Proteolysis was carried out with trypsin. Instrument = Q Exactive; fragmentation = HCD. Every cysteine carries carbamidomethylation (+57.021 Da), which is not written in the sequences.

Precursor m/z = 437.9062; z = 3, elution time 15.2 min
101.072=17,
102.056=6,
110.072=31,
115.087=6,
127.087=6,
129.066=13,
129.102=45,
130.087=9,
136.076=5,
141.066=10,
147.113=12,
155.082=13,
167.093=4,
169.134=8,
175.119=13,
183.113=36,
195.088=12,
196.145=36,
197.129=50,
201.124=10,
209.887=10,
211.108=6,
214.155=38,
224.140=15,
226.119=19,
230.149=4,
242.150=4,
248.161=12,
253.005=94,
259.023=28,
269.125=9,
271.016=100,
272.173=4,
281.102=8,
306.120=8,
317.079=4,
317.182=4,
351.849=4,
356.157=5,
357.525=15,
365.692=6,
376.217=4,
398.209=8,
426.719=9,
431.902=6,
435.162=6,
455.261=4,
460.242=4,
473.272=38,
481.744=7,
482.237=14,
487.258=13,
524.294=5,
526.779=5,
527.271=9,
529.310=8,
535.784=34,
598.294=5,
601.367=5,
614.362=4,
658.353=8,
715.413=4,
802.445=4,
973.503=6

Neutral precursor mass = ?
First m/z − 1.00728, then × 3: 1310.697 Da.

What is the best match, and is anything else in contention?
QLPGNSNKPQTK
Confidence in the match: 0.99

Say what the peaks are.
y1: 147.113
y2: 248.161
y3: 376.217
y4: 473.272
y5: 601.367
y6: 715.413
y7: 802.445
y9: 973.503
y9^2: 487.258
y10^2: 535.784
y10^3: 357.525
b2: 242.150
y1-H2O: 129.102
y1-NH3: 130.087
y2-H2O: 230.149
y4-H2O: 455.261
y10-H2O^2: 526.779
y10-NH3^2: 527.271
b2-H2O: 224.140
a1: 101.072
a2: 214.155
p-H2O^3: 431.902
internal-PGN: 269.125
internal-PGNS: 356.157
internal-PGNSNK: 598.294